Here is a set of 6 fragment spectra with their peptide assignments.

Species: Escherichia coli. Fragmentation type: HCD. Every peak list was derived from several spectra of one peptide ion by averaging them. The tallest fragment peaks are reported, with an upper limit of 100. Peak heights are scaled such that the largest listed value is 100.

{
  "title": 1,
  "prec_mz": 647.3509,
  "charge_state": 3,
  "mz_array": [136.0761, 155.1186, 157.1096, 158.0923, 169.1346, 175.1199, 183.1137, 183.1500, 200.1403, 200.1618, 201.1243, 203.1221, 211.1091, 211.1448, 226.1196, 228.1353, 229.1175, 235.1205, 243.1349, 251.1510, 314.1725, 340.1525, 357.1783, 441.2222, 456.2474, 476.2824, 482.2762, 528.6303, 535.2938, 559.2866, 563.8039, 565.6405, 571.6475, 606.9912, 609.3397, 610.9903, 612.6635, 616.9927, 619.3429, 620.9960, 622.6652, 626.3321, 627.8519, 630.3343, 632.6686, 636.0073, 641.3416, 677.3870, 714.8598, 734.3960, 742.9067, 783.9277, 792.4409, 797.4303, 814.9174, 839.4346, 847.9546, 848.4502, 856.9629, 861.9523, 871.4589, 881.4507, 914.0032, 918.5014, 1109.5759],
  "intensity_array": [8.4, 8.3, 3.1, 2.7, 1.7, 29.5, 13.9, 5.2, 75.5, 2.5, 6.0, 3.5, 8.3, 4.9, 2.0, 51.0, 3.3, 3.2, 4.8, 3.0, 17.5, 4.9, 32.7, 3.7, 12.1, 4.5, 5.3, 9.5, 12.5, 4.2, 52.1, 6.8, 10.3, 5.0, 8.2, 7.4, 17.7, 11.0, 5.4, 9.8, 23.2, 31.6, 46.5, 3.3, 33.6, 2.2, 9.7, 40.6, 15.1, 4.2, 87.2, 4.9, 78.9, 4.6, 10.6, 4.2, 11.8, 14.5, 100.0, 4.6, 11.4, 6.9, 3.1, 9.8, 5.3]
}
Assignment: NLEVMVKGPGPGRESTIR
ID confidence: confident
Other candidates: -
Theoretical neutral mass: 1939.0309 Da | Share of listed intensity explained: 70% | Protein's organism: Escherichia coli
Matched peaks:
| m/z | ion |
|---|---|
| 856.9629 | y16++ |
| 742.9067 | y14++ |
| 792.4409 | y15++ |
| 200.1403 | a2+ |
| 563.8039 | y11++ |
| 228.1353 | b2+ |
| 627.8519 | y12++ |
| 677.3870 | y13++ |
| 357.1783 | b3+ |
| 175.1199 | y1+ |
| 848.4502 | y16-NH3++ |
| 535.2938 | y10++ |
| 456.2474 | b4+ |
| 847.9546 | y16-H2O++ |
| 571.6475 | y16+++ |
| 528.6303 | y15+++ |
| 211.1091 | b2-NH3+ |
| 609.3397 | y17+++ |
| 201.1243 | internal-EV-CO |
| 619.3429 | y12-NH3++ |
| 1109.5759 | y11-NH3+ |
| 340.1525 | b3-NH3+ |
| 783.9277 | y15-NH3++ |
| 243.1349 | internal-LE |
| 797.4303 | b7-NH3+ |
| 476.2824 | y4+ |
| 734.3960 | y14-NH3++ |
| 229.1175 | internal-EV |
| 157.1096 | y1-H2O+ |
| 158.0923 | y1-NH3+ |

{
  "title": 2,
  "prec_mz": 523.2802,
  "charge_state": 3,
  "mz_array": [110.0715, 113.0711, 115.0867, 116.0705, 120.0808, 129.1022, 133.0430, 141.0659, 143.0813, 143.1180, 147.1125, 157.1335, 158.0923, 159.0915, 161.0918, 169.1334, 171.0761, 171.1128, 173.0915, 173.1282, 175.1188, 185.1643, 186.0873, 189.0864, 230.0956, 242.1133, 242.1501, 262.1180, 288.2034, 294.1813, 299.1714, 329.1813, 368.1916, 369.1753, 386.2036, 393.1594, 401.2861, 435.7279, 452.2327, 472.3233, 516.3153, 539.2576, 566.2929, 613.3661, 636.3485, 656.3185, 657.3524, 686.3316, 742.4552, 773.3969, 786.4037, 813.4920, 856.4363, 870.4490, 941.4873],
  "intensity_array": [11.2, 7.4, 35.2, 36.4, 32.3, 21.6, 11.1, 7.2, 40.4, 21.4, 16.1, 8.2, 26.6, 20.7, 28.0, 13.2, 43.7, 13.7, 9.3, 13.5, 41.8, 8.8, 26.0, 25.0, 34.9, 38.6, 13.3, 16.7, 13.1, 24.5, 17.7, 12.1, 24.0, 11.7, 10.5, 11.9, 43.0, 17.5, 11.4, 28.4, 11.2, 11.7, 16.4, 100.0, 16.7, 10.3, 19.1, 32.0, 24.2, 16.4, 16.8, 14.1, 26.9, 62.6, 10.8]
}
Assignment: NALSLQAPC(cam)PDIIR
ID confidence: confident
Other candidates: -
Theoretical neutral mass: 1566.8188 Da | Share of listed intensity explained: 37% | Protein's organism: Escherichia coli
Matched peaks:
| m/z | ion |
|---|---|
| 613.3661 | y5+ |
| 870.4490 | y7+ |
| 401.2861 | y3+ |
| 175.1188 | y1+ |
| 158.0923 | a2+ |
| 186.0873 | b2+ |
| 368.1916 | b4-H2O+ |
| 299.1714 | b3+ |
| 435.7279 | y7++ |
| 773.3969 | y6+ |
| 288.2034 | y2+ |
| 329.1813 | internal-SLQ |
| 369.1753 | b4-NH3+ |
| 516.3153 | y4+ |
| 133.0430 | immonium C(cam) |
| 941.4873 | y8+ |
| 386.2036 | b4+ |

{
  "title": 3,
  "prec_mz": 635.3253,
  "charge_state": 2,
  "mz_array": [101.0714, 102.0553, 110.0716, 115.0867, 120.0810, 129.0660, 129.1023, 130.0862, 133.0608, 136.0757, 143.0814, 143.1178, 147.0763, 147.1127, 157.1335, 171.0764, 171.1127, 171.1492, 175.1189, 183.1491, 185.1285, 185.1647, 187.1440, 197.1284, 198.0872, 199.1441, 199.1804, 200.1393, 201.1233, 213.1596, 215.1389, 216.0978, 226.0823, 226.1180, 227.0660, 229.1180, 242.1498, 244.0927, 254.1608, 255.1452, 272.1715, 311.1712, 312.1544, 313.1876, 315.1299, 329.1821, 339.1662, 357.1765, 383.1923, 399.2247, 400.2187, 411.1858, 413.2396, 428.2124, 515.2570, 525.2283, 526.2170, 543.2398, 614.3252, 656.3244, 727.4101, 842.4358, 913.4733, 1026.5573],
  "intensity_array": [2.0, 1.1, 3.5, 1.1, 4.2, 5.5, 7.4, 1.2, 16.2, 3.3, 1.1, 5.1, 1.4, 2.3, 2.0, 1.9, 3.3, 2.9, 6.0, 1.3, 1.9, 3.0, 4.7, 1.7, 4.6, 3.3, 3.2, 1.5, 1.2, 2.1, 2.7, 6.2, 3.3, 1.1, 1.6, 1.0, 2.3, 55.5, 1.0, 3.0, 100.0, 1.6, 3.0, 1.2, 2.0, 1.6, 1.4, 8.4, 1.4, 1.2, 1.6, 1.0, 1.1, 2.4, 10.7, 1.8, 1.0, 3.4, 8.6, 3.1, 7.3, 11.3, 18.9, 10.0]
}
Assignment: N(deam)QIADLVGADPR
ID confidence: confident
Other candidates: -
Theoretical neutral mass: 1268.6361 Da | Share of listed intensity explained: 77% | Protein's organism: Escherichia coli
Matched peaks:
| m/z | ion |
|---|---|
| 272.1715 | y2+ |
| 244.0927 | b2+ |
| 913.4733 | y9+ |
| 842.4358 | y8+ |
| 515.2570 | y5+ |
| 1026.5573 | y10+ |
| 614.3252 | y6+ |
| 357.1765 | b3+ |
| 727.4101 | y7+ |
| 216.0978 | a2+ |
| 175.1189 | y1+ |
| 129.0660 | internal-GA |
| 543.2398 | b5+ |
| 226.0823 | b2-H2O+ |
| 656.3244 | b6+ |
| 185.1647 | internal-LV-CO |
| 255.1452 | y2-NH3+ |
| 428.2124 | b4+ |
| 242.1498 | internal-QI |
| 213.1596 | internal-LV |
| 157.1335 | internal-IA-CO |
| 101.0714 | immonium Q |
| 185.1285 | internal-IA |
| 525.2283 | b5-H2O+ |
| 227.0660 | b2-NH3+ |
| 400.2187 | a4+ |
| 329.1821 | a3+ |
| 339.1662 | b3-H2O+ |
| 313.1876 | internal-QIA |
| 399.2247 | internal-ADLV |
| 201.1233 | internal-DL-CO |
| 413.2396 | internal-IADL |
| 411.1858 | b4-NH3+ |
| 254.1608 | y2-H2O+ |
| 526.2170 | b5-NH3+ |
| 229.1180 | internal-DL |

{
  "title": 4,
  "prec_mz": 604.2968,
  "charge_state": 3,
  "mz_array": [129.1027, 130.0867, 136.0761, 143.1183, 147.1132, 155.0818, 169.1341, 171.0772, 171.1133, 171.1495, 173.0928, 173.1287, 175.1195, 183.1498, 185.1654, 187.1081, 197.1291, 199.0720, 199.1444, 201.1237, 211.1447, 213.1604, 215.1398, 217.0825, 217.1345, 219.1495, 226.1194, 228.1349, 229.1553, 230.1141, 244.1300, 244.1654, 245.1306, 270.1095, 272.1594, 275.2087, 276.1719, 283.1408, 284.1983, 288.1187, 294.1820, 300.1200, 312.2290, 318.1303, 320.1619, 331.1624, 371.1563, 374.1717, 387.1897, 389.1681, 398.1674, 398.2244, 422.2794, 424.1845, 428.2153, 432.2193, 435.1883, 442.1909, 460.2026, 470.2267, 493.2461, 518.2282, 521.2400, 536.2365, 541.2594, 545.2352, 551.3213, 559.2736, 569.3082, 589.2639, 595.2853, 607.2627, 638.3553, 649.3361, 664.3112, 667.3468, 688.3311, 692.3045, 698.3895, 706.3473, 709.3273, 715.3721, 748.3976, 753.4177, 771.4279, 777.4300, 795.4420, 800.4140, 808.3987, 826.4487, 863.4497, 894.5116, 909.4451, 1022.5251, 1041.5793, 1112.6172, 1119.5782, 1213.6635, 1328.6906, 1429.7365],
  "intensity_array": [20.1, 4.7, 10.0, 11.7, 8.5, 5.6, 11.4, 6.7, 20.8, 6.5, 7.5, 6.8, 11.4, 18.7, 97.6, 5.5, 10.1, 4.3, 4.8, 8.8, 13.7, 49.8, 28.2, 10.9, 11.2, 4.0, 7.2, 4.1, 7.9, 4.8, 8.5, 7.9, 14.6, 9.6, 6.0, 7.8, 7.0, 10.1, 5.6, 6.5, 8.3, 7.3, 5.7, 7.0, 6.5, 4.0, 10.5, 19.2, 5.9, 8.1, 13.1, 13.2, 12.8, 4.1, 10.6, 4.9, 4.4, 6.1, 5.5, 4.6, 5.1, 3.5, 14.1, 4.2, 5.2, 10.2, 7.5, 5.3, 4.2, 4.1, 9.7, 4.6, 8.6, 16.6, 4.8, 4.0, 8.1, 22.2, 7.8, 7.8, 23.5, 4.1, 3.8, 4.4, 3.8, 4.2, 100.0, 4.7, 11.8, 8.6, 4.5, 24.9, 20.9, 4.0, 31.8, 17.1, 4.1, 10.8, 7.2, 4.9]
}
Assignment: PGQDFFPLTVNYQER
ID confidence: fairly confident
Other candidates: -
Theoretical neutral mass: 1809.8686 Da | Share of listed intensity explained: 15% | Protein's organism: Escherichia coli
Matched peaks:
| m/z | ion |
|---|---|
| 709.3273 | y5+ |
| 692.3045 | b6+ |
| 909.4451 | y7+ |
| 398.1674 | b4+ |
| 808.3987 | y6+ |
| 175.1195 | y1+ |
| 545.2352 | b5+ |
| 283.1408 | b3+ |
| 136.0761 | immonium Y |
| 595.2853 | y4+ |
| 155.0818 | b2+ |
| 432.2193 | y3+ |
| 664.3112 | a6+ |
| 1119.5782 | y9+ |
| 1022.5251 | y8+ |

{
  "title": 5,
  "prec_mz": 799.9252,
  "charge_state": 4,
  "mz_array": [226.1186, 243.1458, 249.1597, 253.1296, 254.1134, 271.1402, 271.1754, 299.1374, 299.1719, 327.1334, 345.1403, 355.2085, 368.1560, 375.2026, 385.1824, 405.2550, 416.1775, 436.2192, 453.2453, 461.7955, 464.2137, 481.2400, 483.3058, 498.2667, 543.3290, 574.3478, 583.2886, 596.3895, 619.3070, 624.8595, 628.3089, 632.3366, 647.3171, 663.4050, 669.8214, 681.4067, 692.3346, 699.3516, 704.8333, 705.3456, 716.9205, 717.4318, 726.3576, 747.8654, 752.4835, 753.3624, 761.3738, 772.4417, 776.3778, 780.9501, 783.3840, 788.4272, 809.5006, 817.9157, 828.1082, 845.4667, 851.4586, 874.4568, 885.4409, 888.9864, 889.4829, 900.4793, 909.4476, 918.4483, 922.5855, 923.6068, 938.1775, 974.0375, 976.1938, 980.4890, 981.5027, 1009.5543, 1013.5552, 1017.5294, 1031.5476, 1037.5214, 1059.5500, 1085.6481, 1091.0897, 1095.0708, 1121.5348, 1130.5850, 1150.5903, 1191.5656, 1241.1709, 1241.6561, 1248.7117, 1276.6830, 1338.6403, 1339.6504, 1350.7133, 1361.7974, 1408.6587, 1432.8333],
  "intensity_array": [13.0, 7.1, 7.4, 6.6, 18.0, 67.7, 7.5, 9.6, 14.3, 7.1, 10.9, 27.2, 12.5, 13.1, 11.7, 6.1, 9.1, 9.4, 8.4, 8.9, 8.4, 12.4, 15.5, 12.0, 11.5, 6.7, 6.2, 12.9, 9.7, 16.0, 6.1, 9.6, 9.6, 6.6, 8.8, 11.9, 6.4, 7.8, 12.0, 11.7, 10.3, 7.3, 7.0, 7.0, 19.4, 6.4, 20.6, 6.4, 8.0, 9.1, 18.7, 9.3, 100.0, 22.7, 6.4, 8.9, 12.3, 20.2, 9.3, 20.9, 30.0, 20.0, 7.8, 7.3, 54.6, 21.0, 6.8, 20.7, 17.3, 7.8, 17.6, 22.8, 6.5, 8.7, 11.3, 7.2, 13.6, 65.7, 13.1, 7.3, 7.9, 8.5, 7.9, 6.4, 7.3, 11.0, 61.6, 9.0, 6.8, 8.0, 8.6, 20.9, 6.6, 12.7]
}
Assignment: NGVNLFAGDKYAGLSEQALYYIGGVIKHAK
ID confidence: confident
Other candidates: -
Theoretical neutral mass: 3195.6717 Da | Share of listed intensity explained: 68% | Protein's organism: Escherichia coli
Matched peaks:
| m/z | ion |
|---|---|
| 809.5006 | y8+ |
| 271.1402 | b3+ |
| 1085.6481 | y10+ |
| 1248.7117 | y11+ |
| 922.5855 | y9+ |
| 889.4829 | y16++ iso1 |
| 355.2085 | y3+ |
| 1009.5543 | y19++ |
| 888.9864 | y16++ |
| 1361.7974 | y12+ |
| 974.0375 | y18++ |
| 900.4793 | y25+++ |
| 752.4835 | y7+ |
| 254.1134 | b3-NH3+ |
| 976.1938 | y27+++ |
| 624.8595 | y11++ |
| 483.3058 | y4+ |
| 375.2026 | internal-NLF |
| 1091.0897 | y20++ |
| 596.3895 | y5+ |
| 1432.8333 | y13+ |
| 368.1560 | b4-NH3+ |
| 481.2400 | b5-NH3+ |
| 851.4586 | y24+++ |
| 498.2667 | b5+ |
| 681.4067 | y12++ |
| 385.1824 | b4+ |
| 543.3290 | y10++ |
| 1241.6561 | y23++ iso1 |
| 345.1403 | internal-SEQ |
| 716.9205 | y13++ |
| 299.1374 | internal-YY-CO |
| 780.9501 | y14++ |
| 416.1775 | internal-SEQA |
| 1276.6830 | y24++ |
| 845.4667 | y15++ |
| 461.7955 | y9++ |
| 1017.5294 | b29+++ |
| 464.2137 | internal-GDKY |
| 909.4476 | b18-H2O++ |
| 699.3516 | b7-NH3+ |
| 918.4483 | b18++ |
| 1241.1709 | y23++ |
| 717.4318 | y13++ iso1 |
| 327.1334 | internal-YY |
| 243.1458 | a3+ |
| 938.1775 | y26+++ |
| 253.1296 | b3-H2O+ |
| 772.4417 | y14-NH3++ |
| 628.3089 | b6-NH3+ |
| 405.2550 | y8++ |

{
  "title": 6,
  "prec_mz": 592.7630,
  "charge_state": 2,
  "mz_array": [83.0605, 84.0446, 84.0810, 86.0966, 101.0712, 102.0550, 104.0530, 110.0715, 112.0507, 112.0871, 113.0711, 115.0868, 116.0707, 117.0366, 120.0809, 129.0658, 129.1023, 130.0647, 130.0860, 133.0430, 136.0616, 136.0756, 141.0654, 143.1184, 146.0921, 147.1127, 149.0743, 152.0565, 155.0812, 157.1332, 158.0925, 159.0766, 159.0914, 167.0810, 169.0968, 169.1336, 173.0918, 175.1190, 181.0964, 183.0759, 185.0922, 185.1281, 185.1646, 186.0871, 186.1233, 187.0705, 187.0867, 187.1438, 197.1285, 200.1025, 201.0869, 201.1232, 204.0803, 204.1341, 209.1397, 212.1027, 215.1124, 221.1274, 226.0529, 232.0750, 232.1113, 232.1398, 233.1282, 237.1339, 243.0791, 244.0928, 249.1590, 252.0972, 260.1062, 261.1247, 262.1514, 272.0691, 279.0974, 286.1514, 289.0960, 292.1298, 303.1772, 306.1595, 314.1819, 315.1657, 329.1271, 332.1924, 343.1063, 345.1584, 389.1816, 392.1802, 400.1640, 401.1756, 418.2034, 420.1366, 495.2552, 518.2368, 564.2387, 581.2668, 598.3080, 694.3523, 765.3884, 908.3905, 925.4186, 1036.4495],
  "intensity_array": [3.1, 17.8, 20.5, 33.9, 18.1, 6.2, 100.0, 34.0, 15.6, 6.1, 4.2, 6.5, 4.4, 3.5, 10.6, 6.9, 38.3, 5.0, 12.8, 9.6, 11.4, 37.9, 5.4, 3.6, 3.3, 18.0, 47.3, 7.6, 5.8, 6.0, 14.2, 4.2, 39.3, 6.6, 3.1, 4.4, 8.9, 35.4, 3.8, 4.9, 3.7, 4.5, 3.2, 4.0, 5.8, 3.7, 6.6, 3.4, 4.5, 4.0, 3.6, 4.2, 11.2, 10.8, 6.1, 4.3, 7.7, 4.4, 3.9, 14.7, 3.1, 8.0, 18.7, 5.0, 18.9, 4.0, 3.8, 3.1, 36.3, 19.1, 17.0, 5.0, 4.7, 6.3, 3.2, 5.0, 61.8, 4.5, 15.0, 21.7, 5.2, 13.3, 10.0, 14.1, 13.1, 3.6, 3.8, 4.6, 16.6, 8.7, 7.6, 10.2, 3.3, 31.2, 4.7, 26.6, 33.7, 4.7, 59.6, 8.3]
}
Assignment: MQC(cam)ALYDAGR
ID confidence: confident
Other candidates: -
Theoretical neutral mass: 1183.5114 Da | Share of listed intensity explained: 55% | Protein's organism: Escherichia coli
Matched peaks:
| m/z | ion |
|---|---|
| 104.0530 | immonium M |
| 303.1772 | y3+ |
| 925.4186 | y8+ |
| 136.0756 | immonium Y |
| 260.1062 | b2+ |
| 175.1190 | y1+ |
| 86.0966 | immonium L/I |
| 765.3884 | y7+ |
| 581.2668 | y5+ |
| 694.3523 | y6+ |
| 243.0791 | b2-NH3+ |
| 101.0712 | immonium Q |
| 84.0446 | immonium Q-NH3 |
| 418.2034 | y4+ |
| 232.0750 | internal-C(cam)A |
| 158.0925 | y1-NH3+ |
| 345.1584 | internal-C(cam)AL |
| 204.0803 | internal-C(cam)A-CO |
| 518.2368 | y9-H2O++ |
| 133.0430 | immonium C(cam) |
| 420.1366 | b3+ |
| 1036.4495 | y9-NH3+ |
| 232.1398 | y2+ |
| 215.1124 | y2-NH3+ |
| 129.0658 | internal-AG |
| 286.1514 | y3-NH3+ |
| 112.0871 | immonium R-NH3 |
| 157.1332 | internal-AL-CO |
| 908.3905 | y8-NH3+ |
| 279.0974 | internal-YD |
| 401.1756 | y4-NH3+ |
| 185.1281 | internal-AL |
| 159.0766 | internal-DA-CO |
| 244.0928 | internal-DAG |
| 187.0705 | internal-DA |
| 392.1802 | internal-LYD |
| 564.2387 | y5-NH3+ |
| 289.0960 | internal-QC(cam) |
| 232.1113 | a2+ |